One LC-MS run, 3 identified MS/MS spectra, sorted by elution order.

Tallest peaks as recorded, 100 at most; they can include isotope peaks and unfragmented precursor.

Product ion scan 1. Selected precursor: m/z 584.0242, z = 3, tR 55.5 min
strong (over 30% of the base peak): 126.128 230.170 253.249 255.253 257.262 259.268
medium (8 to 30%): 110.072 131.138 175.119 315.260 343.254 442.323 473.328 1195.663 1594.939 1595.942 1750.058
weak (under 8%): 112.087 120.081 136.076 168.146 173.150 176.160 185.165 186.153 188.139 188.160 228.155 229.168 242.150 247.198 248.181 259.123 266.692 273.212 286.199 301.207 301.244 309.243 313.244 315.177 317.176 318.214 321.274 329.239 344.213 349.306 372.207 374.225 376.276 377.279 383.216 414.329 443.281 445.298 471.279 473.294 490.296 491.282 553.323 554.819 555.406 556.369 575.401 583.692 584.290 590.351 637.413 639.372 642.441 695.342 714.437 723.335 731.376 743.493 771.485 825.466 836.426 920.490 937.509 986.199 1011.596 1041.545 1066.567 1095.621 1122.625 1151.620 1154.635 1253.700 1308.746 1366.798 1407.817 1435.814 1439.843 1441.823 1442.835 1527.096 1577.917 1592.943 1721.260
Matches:
1. [+229.1629]-LVISEC[+45.9877]K[+229.1629]PK[+229.1629] (high)
Peak labels: [(126.128, "reporter ion"), (131.138, "reporter ion"), (230.170, "whole tag"), (315.260, "a1"), (343.254, "b1"), (376.276, "y1"), (377.279, "y1 iso1"), (414.329, "a2"), (442.323, "b2"), (473.328, "y2"), (490.296, "y4++"), (554.819, "y5++"), (555.406, "b3"), (639.372, "b7++"), (642.441, "b4"), (743.493, "a5"), (771.485, "b5"), (920.490, "b6"), (1195.663, "y6"), (1308.746, "y7"), (1407.817, "y8"), (1750.058, "precursor")]

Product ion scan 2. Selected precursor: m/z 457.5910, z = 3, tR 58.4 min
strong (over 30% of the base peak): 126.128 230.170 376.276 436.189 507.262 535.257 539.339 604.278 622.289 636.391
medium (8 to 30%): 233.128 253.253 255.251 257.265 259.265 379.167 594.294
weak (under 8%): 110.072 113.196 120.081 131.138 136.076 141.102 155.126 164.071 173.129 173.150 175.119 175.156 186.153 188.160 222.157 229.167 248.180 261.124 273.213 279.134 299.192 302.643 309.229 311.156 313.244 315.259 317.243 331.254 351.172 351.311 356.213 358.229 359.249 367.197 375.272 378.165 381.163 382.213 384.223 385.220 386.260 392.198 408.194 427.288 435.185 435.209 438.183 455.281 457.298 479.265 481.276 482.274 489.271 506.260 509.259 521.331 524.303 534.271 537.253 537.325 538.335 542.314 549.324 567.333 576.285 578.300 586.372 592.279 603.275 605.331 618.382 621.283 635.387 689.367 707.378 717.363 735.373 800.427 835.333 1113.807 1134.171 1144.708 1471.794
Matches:
1. [+229.1629]-C[+45.9877]GVSIPYK[+229.1629] (high)
Peak labels: [(126.128, "reporter ion"), (131.138, "reporter ion"), (136.076, "imm Y"), (230.170, "whole tag"), (233.128, "int(PY-CO)"), (261.124, "int(PY)"), (351.172, "a1"), (359.249, "y1-NH3"), (376.276, "y1"), (379.167, "b1"), (408.194, "a2"), (436.189, "b2"), (507.262, "a3"), (521.331, "y2-H2O"), (535.257, "b3"), (539.339, "y2"), (594.294, "a4"), (604.278, "b4-H2O"), (618.382, "y3-H2O"), (622.289, "b4"), (636.391, "y3"), (707.378, "a5"), (717.363, "b5-H2O"), (735.373, "b5")]

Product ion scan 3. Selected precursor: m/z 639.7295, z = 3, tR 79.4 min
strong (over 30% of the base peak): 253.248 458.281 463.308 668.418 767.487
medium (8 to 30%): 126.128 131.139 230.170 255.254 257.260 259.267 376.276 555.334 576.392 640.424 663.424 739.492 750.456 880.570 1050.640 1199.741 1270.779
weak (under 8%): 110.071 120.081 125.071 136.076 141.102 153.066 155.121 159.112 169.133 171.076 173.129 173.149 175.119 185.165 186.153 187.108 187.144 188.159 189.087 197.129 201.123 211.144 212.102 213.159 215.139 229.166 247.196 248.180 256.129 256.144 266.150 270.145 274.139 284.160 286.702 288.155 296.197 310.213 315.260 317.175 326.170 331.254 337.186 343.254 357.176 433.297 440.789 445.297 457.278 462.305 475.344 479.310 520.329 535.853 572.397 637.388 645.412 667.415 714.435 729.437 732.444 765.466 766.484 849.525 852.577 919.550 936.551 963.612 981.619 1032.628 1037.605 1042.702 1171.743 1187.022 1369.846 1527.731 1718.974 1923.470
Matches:
1. [TMT6plex]-LDPLVITSVSSLSK[TMT6plex] (very high)
Theoretical neutral mass: 1916.1600 Da; Explained intensity: 72%; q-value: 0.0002; Residues whose order the peaks leave open: none
Peak labels: [(126.128, "reporter ion"), (131.139, "reporter ion"), (159.112, "int(SV-CO)"), (171.076, "int(TS-H2O)"), (173.129, "int(SL-CO)"), (185.165, "int(LV-CO)"), (187.108, "int(SV)"), (187.144, "int(IT-CO)"), (189.087, "int(TS)"), (197.129, "int(IT-H2O)"), (201.123, "int(SL)"), (211.144, "int(PL)"), (213.159, "int(LV)"), (215.139, "int(IT)"), (230.170, "whole tag"), (256.129, "int(SVS-H2O)"), (270.145, "int(TSV-H2O)"), (274.139, "int(SVS)"), (288.155, "int(TSV)"), (310.213, "int(PLV)"), (315.260, "a1"), (326.170, "int(DPL)"), (343.254, "b1"), (376.276, "y1"), (445.297, "y2-H2O"), (458.281, "b2"), (463.308, "y2"), (555.334, "b3"), (576.392, "y3"), (640.424, "a4"), (645.412, "y4-H2O"), (663.424, "y4"), (668.418, "b4"), (732.444, "y5-H2O"), (739.492, "a5"), (750.456, "y5"), (767.487, "b5"), (849.525, "y6"), (852.577, "a6"), (880.570, "b6"), (936.551, "y7"), (963.612, "b7-H2O"), (981.619, "b7"), (1037.605, "y8"), (1050.640, "b8-H2O")]

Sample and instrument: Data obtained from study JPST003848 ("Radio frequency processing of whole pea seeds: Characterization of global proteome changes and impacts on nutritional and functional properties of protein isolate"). The sample under study is from Lathyrus oleraceus subsp. oleraceus. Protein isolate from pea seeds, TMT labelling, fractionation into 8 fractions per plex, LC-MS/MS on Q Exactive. Recorded for this sample: material: seed protein isolate. The peptides come from proteins digested with trypsin. Instrument used: Q Exactive.